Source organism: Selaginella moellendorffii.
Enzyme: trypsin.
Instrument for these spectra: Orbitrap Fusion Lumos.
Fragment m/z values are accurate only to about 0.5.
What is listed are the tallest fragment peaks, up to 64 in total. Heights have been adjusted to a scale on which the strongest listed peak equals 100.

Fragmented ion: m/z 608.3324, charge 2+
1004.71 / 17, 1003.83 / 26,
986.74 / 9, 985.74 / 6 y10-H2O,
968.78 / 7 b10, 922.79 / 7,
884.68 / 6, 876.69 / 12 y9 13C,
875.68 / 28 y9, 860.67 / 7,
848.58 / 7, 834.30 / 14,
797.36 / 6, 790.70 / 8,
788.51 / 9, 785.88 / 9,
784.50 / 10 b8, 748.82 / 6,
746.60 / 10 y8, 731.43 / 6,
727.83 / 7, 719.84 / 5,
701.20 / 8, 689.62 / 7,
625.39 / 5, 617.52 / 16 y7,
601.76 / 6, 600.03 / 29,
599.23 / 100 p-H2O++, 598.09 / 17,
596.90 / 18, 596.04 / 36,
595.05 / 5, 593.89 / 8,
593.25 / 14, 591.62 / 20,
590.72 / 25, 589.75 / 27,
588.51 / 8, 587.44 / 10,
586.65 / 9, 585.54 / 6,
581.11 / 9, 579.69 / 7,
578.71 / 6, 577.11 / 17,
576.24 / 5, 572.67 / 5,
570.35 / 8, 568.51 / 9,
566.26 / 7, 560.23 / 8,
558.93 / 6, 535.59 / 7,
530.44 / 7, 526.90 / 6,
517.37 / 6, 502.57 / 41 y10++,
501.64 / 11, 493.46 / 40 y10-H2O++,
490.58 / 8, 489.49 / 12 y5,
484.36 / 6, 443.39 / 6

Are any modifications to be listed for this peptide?
Negative.

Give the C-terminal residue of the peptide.
That is lysine (K).

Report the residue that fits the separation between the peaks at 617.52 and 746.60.
The spacing comes out at 129.08. That corresponds to glutamate (E), residue mass 129.04.

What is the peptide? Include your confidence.
IVQEEGAGALTK
Est. probability: 0.99